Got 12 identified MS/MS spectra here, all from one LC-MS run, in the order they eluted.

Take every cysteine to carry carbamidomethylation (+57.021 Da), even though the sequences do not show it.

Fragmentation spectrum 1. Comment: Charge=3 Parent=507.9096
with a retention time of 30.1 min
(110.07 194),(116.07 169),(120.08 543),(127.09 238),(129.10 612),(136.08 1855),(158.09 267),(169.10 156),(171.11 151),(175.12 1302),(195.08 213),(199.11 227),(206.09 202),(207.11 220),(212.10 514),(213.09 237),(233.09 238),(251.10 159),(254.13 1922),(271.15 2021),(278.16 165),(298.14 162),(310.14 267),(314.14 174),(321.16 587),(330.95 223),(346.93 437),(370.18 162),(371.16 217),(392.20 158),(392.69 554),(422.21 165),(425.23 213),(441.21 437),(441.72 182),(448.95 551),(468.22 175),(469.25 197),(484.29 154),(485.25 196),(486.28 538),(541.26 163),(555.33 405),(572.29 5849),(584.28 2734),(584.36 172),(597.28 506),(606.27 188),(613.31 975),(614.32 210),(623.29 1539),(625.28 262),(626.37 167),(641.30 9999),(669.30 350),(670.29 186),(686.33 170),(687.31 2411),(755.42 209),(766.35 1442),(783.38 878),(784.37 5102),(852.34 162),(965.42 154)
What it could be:
1. NRPTDGPPN[Deamidated]SFYR (very high, 99%)
Formula: C66H96N20O22
Mass error: +4.0 ppm
Precursor neutral mass: 1520.707 Da
Interpreted peaks: 120.08 [Imm-F]; 136.08 [Imm-Y]; 158.09 [y1-NH3+]; 171.11 [int(PT-CO)]; 175.12 [y1+]; 199.11 [int(PT)]; 213.09 [int(PN[Deamidated])]; 254.13 [b2-NH3+]; 271.15 [b2+]; 310.14 [int(PPN[Deamidated])]; 314.14 [int(PTD)]; 321.16 [b6++]; 371.16 [int(PTDG)]; 392.69 [y6++]; 441.21 [y7++]; 469.25 [b4+]; 485.25 [y3+]; 572.29 [y4+]; 584.28 [b5+]; 613.31 [a6+]; 623.29 [b6-H2O+]; 641.30 [b6+]; 669.30 [y5-H2O+]; 670.29 [y5-NH3+]; 687.31 [y5+]; 766.35 [y6-H2O+]; 784.37 [y6+]

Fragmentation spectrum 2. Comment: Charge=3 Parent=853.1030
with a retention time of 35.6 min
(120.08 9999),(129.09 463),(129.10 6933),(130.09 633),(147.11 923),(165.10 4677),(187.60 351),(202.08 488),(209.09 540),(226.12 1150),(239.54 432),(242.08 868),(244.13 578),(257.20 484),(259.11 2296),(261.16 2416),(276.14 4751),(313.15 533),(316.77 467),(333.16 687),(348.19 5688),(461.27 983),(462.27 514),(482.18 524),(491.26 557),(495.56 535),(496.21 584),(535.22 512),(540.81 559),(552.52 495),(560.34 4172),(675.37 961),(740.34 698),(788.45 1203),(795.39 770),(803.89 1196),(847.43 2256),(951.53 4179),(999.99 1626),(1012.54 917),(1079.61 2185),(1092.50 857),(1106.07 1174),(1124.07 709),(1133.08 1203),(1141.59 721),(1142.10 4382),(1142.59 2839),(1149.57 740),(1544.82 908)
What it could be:
1. FQGSDGKKEDEEKKYLDVISNK (very high, 99%)
Formula: C111H177N29O40
Mass error: +6.4 ppm
Precursor neutral mass: 2556.287 Da
Interpreted peaks: 120.08 [Imm-F]; 129.10 [y1-H2O+]; 130.09 [y1-NH3+]; 147.11 [y1+]; 202.08 [int(SN)]; 244.13 [y2-NH3+]; 257.20 [int(KK)]; 259.11 [b2-NH3+]; 261.16 [y2+]; 276.14 [b2+]; 333.16 [b3+]; 348.19 [y3+]; 461.27 [y4+]; 535.22 [b5+]; 560.34 [y5+]; 675.37 [y6+]; 788.45 [y7+]; 795.39 [b14-NH3++]; 803.89 [b14++]; 847.43 [parent-NH3+++]; 951.53 [y8+]; 1079.61 [y9+]; 1092.50 [b10+]; 1133.08 [y20-NH3++]; 1141.59 [y20++]

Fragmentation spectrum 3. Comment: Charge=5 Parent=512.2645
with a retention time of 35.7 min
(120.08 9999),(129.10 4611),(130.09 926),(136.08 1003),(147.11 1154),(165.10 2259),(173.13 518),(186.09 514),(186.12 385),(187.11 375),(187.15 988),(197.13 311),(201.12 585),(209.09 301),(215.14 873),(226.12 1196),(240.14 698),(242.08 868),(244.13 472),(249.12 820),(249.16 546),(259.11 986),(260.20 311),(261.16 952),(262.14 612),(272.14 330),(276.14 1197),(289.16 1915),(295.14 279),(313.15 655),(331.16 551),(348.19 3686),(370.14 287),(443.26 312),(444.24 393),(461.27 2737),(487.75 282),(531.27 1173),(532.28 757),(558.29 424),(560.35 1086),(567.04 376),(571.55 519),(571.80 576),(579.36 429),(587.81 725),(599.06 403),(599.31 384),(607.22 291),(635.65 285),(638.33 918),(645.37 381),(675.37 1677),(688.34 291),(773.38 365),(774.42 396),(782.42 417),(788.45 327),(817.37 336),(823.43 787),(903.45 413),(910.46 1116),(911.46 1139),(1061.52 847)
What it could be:
1. FQGSDGKKEDEEKKYLDVISNK (high, 90%)
Formula: C111H177N29O40
Mass error: +6.0 ppm
Precursor neutral mass: 2556.286 Da
Interpreted peaks: 120.08 [Imm-F]; 129.10 [y1-H2O+]; 130.09 [y1-NH3+]; 136.08 [Imm-Y]; 147.11 [y1+]; 173.13 [int(IS-CO)]; 186.12 [int(GK)]; 201.12 [int(IS)]; 244.13 [y2-NH3+]; 259.11 [b2-NH3+]; 261.16 [y2+]; 276.14 [b2+]; 331.16 [y3-NH3+]; 348.19 [y3+]; 443.26 [y4-H2O+]; 444.24 [y4-NH3+]; 461.27 [y4+]; 560.35 [y5+]; 675.37 [y6+]; 788.45 [y7+]

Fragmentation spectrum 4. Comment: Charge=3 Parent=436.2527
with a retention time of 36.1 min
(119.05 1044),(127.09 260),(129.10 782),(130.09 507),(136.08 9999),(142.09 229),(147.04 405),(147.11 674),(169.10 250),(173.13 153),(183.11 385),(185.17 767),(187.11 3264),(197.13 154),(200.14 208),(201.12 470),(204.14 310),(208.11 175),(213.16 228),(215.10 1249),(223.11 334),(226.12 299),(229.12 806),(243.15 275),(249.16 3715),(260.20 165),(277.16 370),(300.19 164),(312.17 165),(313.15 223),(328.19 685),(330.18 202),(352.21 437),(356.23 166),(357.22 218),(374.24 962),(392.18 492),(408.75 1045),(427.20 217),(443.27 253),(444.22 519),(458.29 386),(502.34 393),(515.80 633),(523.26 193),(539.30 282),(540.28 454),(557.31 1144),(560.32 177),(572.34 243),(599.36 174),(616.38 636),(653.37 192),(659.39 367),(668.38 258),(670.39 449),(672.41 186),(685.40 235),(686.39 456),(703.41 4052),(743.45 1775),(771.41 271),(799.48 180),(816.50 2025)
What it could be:
1. YLDVISNKNIK (very high, 99%)
Formula: C59H99N15O18
Mass error: +5.4 ppm
Precursor neutral mass: 1305.736 Da
Interpreted peaks: 129.10 [y1-H2O+]; 130.09 [y1-NH3+]; 136.08 [Imm-Y]; 147.11 [y1+]; 173.13 [int(IS-CO)]; 183.11 [int(IS-H2O)]; 185.17 [int(VI-CO)]; 187.11 [int(DV-CO)]; 201.12 [int(IS)]; 213.16 [int(VI)]; 215.10 [int(DV)]; 229.12 [int(LD)]; 243.15 [int(NK)]; 249.16 [a2+]; 260.20 [y2+]; 277.16 [b2+]; 300.19 [int(VIS)]; 312.17 [int(SNK-H2O)]; 328.19 [int(LDV)]; 330.18 [int(SNK)]; 352.21 [y6++]; 356.23 [y3-H2O+]; 357.22 [y3-NH3+]; 374.24 [y3+]; 392.18 [b3+]; 408.75 [y7++]; 443.27 [int(ISNK)]; 444.22 [int(SNKN)]; 458.29 [y8++]; 502.34 [y4+]; 515.80 [y9++]; 572.34 [y10++]; 599.36 [y5-NH3+]; 616.38 [y5+]; 685.40 [y6-H2O+]; 686.39 [y6-NH3+]; 703.41 [y6+]; 816.50 [y7+]

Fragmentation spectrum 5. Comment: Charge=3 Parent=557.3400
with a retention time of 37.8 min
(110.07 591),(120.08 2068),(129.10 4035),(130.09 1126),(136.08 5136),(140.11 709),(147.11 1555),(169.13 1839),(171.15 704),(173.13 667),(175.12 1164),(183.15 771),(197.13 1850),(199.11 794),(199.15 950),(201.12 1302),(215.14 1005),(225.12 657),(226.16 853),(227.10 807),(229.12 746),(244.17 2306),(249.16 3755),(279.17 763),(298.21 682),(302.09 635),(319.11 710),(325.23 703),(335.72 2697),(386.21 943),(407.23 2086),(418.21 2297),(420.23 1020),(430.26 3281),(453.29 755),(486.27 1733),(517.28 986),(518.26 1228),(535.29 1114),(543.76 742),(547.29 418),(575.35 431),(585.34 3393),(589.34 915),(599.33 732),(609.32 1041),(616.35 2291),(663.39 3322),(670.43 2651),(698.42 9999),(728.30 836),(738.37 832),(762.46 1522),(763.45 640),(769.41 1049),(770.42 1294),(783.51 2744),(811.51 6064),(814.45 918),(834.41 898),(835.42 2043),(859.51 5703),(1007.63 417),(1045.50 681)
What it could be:
1. LSERVLIPVKQYPK (very high, 99%)
Formula: C78H132N20O20
Mass error: +3.3 ppm
Precursor neutral mass: 1668.998 Da
Interpreted peaks: 129.10 [y1-H2O+]; 130.09 [y1-NH3+]; 136.08 [Imm-Y]; 147.11 [y1+]; 169.13 [int(PV-CO)]; 173.13 [a2+]; 197.13 [int(PV)]; 201.12 [b2+]; 226.16 [y2-H2O+]; 244.17 [y2+]; 325.23 [int(PVK)]; 407.23 [y3+]; 420.23 [int(KQY)]; 430.26 [y7++]; 453.29 [int(PVKQ)]; 486.27 [b4+]; 517.28 [y4-H2O+]; 518.26 [y4-NH3+]; 535.29 [y4+]; 585.34 [b5+]; 616.35 [int(PVKQY)]; 663.39 [y5+]; 670.43 [a6+]; 698.42 [b6+]; 762.46 [y6+]; 783.51 [a7+]; 811.51 [b7+]; 859.51 [y7+]; 1007.63 [b9+]

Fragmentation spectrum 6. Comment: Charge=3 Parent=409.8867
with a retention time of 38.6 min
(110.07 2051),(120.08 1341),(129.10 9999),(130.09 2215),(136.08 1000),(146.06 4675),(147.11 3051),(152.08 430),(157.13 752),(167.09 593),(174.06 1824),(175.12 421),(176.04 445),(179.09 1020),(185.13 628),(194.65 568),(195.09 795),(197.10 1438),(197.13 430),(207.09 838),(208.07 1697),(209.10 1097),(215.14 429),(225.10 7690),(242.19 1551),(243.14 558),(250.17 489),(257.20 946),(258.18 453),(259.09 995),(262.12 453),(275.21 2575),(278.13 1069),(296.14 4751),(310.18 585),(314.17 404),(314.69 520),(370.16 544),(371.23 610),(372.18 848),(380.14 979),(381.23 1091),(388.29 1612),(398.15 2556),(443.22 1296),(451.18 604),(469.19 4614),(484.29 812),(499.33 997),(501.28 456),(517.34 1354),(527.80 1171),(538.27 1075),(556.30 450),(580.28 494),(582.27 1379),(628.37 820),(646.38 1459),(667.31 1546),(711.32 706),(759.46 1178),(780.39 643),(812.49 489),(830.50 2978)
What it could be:
1. [Acetyl]-MSHALEEIKK (very high, 99%)
Formula: C53H90N14O17S
Mass error: +4.4 ppm
Precursor neutral mass: 1226.638 Da
Interpreted peaks: 110.07 [Imm-H]; 129.10 [y1-H2O+]; 130.09 [y1-NH3+]; 146.06 [a1+]; 147.11 [y1+]; 157.13 [int(AL-CO)]; 174.06 [b1+]; 185.13 [int(AL)]; 194.65 [y3++]; 197.10 [int(SH-CO)]; 207.09 [int(SH-H2O)]; 209.10 [int(HA)]; 215.14 [int(LE-CO)]; 225.10 [int(SH)]; 242.19 [int(IK)]; 243.14 [int(LE)]; 250.17 [y4-H2O++]; 257.20 [y2-H2O+]; 258.18 [y2-NH3+]; 259.09 [int(EE)]; 275.21 [y2+]; 278.13 [int(SHA-H2O)]; 296.14 [int(SHA)]; 314.17 [int(ALE)]; 314.69 [y5-H2O++]; 370.16 [a3+]; 371.23 [y6-H2O++]; 372.18 [int(LEE)]; 380.14 [b3-H2O+]; 388.29 [y3+]; 398.15 [b3+]; 443.22 [int(ALEE)]; 451.18 [b4-H2O+]; 469.19 [b4+]; 484.29 [y8++]; 499.33 [y4-H2O+]; 517.34 [y4+]; 527.80 [y9++]; 582.27 [b5+]; 628.37 [y5-H2O+]; 646.38 [y5+]; 711.32 [b6+]; 759.46 [y6+]; 812.49 [y7-H2O+]; 830.50 [y7+]

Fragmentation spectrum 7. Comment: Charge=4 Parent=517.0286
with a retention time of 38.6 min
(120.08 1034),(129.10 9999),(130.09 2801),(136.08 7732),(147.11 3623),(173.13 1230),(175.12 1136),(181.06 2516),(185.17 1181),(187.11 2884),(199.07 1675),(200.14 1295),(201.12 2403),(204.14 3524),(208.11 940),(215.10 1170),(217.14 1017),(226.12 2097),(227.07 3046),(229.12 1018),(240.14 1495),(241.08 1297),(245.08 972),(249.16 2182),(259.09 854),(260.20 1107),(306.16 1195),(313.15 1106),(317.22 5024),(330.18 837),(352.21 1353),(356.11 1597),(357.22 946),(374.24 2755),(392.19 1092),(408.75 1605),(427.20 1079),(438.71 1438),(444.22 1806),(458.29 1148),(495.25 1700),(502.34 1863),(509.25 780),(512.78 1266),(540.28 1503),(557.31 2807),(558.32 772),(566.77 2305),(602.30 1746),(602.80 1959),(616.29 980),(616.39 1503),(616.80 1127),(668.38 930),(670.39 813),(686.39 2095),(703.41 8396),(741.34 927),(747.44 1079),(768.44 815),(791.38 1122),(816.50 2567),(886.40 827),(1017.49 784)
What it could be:
1. EDEEKKYLDVISNKNIK (very high, 99%)
Formula: C90H149N23O32
Mass error: +5.5 ppm
Precursor neutral mass: 2064.085 Da
Interpreted peaks: 129.10 [y1-H2O+]; 130.09 [y1-NH3+]; 136.08 [Imm-Y]; 147.11 [y1+]; 173.13 [int(IS-CO)]; 187.11 [int(DV-CO)]; 201.12 [int(IS)]; 215.10 [int(DV)]; 227.07 [b2-H2O+]; 229.12 [int(LD)]; 241.08 [int(EE-H2O)]; 245.08 [b2+]; 259.09 [int(EE)]; 260.20 [y2+]; 330.18 [int(SNK)]; 352.21 [y6++]; 356.11 [b3-H2O+]; 374.24 [y3+]; 392.19 [int(YLD)]; 408.75 [y7++]; 444.22 [int(SNKN)]; 458.29 [y8++]; 502.34 [y4+]; 509.25 [b8-H2O++]; 512.78 [parent-NH3++++]; 566.77 [b9-H2O++]; 616.39 [y5+]; 686.39 [y6-NH3+]; 703.41 [y6+]; 741.34 [b6-H2O+]; 816.50 [y7+]; 1017.49 [b8-H2O+]

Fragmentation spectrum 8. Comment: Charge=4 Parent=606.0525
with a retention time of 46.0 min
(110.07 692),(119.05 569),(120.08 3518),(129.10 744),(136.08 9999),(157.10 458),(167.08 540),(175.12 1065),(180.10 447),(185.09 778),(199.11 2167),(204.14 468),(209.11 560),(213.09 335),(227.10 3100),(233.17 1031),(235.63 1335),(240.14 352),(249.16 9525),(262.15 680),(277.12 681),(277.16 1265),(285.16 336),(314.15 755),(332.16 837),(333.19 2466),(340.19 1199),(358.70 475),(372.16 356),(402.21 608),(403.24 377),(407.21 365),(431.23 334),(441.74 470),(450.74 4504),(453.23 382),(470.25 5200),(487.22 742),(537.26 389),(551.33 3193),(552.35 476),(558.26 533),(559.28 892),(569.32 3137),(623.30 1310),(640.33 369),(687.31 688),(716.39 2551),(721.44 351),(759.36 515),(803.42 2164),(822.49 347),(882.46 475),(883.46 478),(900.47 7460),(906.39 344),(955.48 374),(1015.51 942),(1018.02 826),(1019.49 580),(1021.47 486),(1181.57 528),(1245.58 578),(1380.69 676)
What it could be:
1. YLPELM[Oxidation]AEKDSLDPSFVHASR (very high, 99%)
Formula: C107H165N27O35S
Mass error: +5.2 ppm
Precursor neutral mass: 2420.181 Da
Interpreted peaks: 110.07 [Imm-H]; 120.08 [Imm-F]; 136.08 [Imm-Y]; 157.10 [int(PS-CO)]; 167.08 [int(PS-H2O)]; 175.12 [y1+]; 185.09 [int(PS)]; 199.11 [int(PE-CO)]; 209.11 [int(HA)]; 213.09 [int(DP)]; 227.10 [int(PE)]; 235.63 [y4++]; 249.16 [a2+]; 262.15 [y2+]; 277.16 [b2+]; 285.16 [y5++]; 332.16 [int(LM[Oxidation]A)]; 333.19 [y3+]; 340.19 [int(LPE)]; 358.70 [y6++]; 402.21 [y7++]; 431.23 [int(PSFV)]; 441.74 [y8-H2O++]; 450.74 [y8++]; 453.23 [y4-NH3+]; 470.25 [y4+]; 487.22 [int(PELM[Oxidation])]; 558.26 [int(PELM[Oxidation]A)]; 569.32 [y5+]; 687.31 [int(PELM[Oxidation]AE)]; 716.39 [y6+]; 803.42 [y7+]; 882.46 [y8-H2O+]; 883.46 [y8-H2O+ iso1]; 900.47 [y8+]; 1015.51 [y9+]

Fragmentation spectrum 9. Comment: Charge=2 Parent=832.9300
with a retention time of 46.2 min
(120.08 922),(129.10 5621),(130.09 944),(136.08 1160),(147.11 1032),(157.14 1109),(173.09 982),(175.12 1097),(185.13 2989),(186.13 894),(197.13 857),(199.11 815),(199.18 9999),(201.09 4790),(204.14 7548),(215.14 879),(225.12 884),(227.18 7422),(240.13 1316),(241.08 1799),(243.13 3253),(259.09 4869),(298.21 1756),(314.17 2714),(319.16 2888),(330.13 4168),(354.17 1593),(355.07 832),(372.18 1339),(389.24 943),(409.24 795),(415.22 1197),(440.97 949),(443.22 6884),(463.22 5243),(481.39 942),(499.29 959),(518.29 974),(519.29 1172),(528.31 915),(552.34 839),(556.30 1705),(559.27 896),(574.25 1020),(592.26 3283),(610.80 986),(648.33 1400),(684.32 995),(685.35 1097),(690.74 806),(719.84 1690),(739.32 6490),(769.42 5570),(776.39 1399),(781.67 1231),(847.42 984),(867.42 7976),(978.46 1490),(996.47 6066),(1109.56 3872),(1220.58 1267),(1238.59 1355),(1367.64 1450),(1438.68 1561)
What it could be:
1. LLAEEIEKFQ[Deamidated]GSDGK (very high, 99%)
Formula: C73H117N17O27
Mass error: +9.0 ppm
Precursor neutral mass: 1663.845 Da
Interpreted peaks: 120.08 [Imm-F]; 129.10 [y1-H2O+]; 130.09 [y1-NH3+]; 147.11 [y1+]; 157.14 [int(LA-CO)]; 173.09 [int(AE-CO)]; 185.13 [int(LA)]; 186.13 [y2-H2O+]; 199.18 [a2+]; 201.09 [int(AE)]; 204.14 [y2+]; 215.14 [int(EI-CO)]; 225.12 [int(EI-H2O)]; 227.18 [b2+]; 241.08 [int(EE-H2O)]; 243.13 [int(EI)]; 259.09 [int(EE)]; 298.21 [b3+]; 314.17 [int(LAE)]; 319.16 [y3+]; 330.13 [int(AEE)]; 354.17 [int(EEI-H2O)]; 372.18 [int(EEI)]; 409.24 [b4-H2O+]; 443.22 [int(LAEE)]; 463.22 [y5+]; 528.31 [a5+]; 556.30 [b5+]; 574.25 [y6-H2O+]; 592.26 [y6+]; 610.80 [y11-H2O++]; 684.32 [y12++]; 719.84 [y13++]; 739.32 [y7+]; 776.39 [y14++]; 867.42 [y8+]; 978.46 [y9-H2O+]; 996.47 [y9+]; 1109.56 [y10+]; 1220.58 [y11-H2O+]; 1238.59 [y11+]; 1367.64 [y12+]; 1438.68 [y13+]

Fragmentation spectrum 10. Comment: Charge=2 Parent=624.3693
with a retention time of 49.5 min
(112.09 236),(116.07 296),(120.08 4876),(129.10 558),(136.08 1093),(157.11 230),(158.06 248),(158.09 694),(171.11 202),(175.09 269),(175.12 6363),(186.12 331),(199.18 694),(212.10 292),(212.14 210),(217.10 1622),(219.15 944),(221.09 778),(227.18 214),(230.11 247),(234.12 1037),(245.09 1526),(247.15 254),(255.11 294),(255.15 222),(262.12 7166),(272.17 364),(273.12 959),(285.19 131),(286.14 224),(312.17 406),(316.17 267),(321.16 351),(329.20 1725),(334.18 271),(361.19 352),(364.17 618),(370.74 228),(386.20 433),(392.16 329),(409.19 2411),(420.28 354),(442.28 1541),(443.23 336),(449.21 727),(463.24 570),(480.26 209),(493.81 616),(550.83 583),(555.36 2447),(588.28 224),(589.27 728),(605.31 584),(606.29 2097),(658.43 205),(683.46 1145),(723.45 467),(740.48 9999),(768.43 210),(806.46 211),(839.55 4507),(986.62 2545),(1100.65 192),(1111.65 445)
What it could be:
1. FNFVGKLLGPR (very high, 99%)
Formula: C60H94N16O13
Mass error: +4.3 ppm
Precursor neutral mass: 1246.724 Da
Interpreted peaks: 112.09 [Imm-R-NH3]; 120.08 [Imm-F]; 157.11 [y1-H2O+]; 158.09 [y1-NH3+]; 171.11 [int(LG)]; 175.12 [y1+]; 186.12 [int(GK)]; 199.18 [int(LL-CO)]; 219.15 [int(FV-CO)]; 227.18 [int(LL)]; 234.12 [a2+]; 245.09 [b2-NH3+]; 247.15 [int(FV)]; 255.15 [y2-NH3+]; 262.12 [b2+]; 272.17 [y2+]; 285.19 [int(VGK)]; 312.17 [y3-NH3+]; 329.20 [y3+]; 361.19 [int(NFV)]; 370.74 [y7++]; 392.16 [b3-NH3+]; 409.19 [b3+]; 420.28 [y8++]; 442.28 [y4+]; 493.81 [y9++]; 550.83 [y10++]; 555.36 [y5+]; 683.46 [y6+]; 723.45 [y7-NH3+]; 740.48 [y7+]; 806.46 [b7+]; 839.55 [y8+]; 986.62 [y9+]

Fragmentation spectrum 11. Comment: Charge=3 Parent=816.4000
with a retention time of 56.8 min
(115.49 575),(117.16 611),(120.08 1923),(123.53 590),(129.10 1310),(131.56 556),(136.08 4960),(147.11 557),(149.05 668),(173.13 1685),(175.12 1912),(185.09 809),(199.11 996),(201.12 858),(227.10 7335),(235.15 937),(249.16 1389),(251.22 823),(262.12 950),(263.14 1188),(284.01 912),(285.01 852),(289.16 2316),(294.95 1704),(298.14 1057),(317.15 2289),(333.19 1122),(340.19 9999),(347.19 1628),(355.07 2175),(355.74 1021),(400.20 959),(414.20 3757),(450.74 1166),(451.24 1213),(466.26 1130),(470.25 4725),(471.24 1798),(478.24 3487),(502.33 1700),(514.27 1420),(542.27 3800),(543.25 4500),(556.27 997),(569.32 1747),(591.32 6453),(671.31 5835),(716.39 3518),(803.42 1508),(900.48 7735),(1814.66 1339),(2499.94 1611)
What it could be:
1. [Acetyl]-YLPELMAEKDSLDPSFVHASR (high, 90%)
Formula: C109H167N27O35S
Mass error: -2.3 ppm
Precursor neutral mass: 2446.178 Da
Interpreted peaks: 120.08 [Imm-F]; 136.08 [Imm-Y]; 175.12 [y1+]; 333.19 [y3+]; 340.19 [int(LPE)]; 450.74 [y8++]; 451.24 [y8++ iso1]; 470.25 [y4+]; 471.24 [int(SFVH)]; 542.27 [int(PELMA)]; 569.32 [y5+]; 671.31 [int(PELMAE)]; 716.39 [y6+]; 803.42 [y7+]; 900.48 [y8+]

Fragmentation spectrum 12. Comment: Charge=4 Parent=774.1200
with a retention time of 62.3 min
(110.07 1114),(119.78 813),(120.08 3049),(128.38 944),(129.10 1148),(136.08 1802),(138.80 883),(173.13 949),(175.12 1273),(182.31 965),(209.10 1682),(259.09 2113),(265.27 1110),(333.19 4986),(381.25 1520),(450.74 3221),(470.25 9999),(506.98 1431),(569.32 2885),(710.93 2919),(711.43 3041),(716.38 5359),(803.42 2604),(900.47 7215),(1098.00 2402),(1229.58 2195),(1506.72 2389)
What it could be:
1. [Acetyl]-MEEEKYLPELMAEKDSLDPSFVHASR (high, 90%)
Formula: C135H209N33O46S2
Mass error: +1.2 ppm
Precursor neutral mass: 3092.451 Da
Interpreted peaks: 110.07 [Imm-H]; 120.08 [Imm-F]; 136.08 [Imm-Y]; 175.12 [y1+]; 209.10 [int(HA)]; 259.09 [int(EE)]; 333.19 [y3+]; 450.74 [y8++]; 470.25 [y4+]; 569.32 [y5+]; 716.38 [y6+]; 803.42 [y7+]; 900.47 [y8+]

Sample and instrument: The sample originates from Homo sapiens. Protease for the digest: trypsin. Fragmented by HCD.